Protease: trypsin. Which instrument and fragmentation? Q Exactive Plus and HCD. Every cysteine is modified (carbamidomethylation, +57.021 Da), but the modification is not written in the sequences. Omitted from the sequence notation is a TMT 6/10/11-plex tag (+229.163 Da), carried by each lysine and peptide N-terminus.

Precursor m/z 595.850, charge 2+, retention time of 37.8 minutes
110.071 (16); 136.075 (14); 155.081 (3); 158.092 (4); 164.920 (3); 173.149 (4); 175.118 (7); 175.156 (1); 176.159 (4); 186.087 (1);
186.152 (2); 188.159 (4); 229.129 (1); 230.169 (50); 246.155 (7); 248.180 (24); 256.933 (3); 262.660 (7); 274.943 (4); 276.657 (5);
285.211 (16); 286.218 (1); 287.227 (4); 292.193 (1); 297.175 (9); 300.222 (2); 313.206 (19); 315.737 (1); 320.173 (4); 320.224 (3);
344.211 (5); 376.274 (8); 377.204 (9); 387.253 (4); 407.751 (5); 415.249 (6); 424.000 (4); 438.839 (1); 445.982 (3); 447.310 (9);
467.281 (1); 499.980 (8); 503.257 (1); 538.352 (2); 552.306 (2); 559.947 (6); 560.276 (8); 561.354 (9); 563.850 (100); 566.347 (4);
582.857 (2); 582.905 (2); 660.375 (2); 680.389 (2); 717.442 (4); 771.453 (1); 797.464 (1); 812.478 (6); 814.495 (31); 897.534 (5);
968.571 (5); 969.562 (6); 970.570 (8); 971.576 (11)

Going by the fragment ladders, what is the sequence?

The precursor ion at m/z 595.850 carries charge 2+, so its neutral mass is 1189.685 Da.

Take water plus a proton (19.018) as the start and read the y series from the C-terminus:
y1 376.274: +357.256 = K(+229.16)
y2 447.310: +71.036 = A
y3 561.354: +114.044 = N
y ion 717.442: +156.088 = a gap consistent with R, or G + V
y ion 814.495: +97.053 = P
Last y -> MH+ (whole peptide): 376.20 = M(+15.99) with the terminal +229.16

These singly charged ions give only part of the sequence: M[Oxidation]P(156.088 Da)NAK.

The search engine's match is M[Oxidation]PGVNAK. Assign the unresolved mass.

156.088 Da is GV, whose residues add up to 156.090.
Whole peptide: calculated 1189.689 Da, measured 1189.685.

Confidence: good, 95%
Annotation: {"y1": 376.274, "y2": 447.310, "y3": 561.354, "y5": 717.442, "y6": 814.495, "y6(2+)": 407.751, "b1": 377.204, "y6-NH3": 797.464, "b3-CH4SO": 467.281, "b4-CH4SO": 566.347, "b5-CH4SO": 680.389, "p-CH4SO(2+)": 563.850, "tag ion": 230.169}